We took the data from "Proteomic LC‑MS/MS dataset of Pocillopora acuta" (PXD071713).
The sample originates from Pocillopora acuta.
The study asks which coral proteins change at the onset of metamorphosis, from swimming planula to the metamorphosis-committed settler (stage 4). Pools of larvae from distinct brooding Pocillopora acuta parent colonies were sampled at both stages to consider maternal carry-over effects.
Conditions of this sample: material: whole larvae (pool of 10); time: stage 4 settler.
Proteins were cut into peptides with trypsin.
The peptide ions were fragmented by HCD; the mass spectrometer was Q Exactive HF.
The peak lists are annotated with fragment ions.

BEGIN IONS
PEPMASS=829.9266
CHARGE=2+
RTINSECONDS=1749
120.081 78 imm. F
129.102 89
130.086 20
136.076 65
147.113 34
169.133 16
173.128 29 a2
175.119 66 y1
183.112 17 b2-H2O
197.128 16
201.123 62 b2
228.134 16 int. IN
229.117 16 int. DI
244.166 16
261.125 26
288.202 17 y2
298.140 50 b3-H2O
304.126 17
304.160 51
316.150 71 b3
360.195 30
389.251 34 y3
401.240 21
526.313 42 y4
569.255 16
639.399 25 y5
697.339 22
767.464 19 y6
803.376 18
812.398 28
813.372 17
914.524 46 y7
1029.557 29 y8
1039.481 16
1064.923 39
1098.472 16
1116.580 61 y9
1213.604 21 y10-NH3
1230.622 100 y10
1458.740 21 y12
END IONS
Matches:
1) VTDINSDFQLHTIR (very strong, 99%)
Mods: none; Chemical formula: C72H115N21O24; Calculated monoisotopic mass: 1657.8424 Da; Bonds covered: 12 of 13; Neutral mass: 1657.839 Da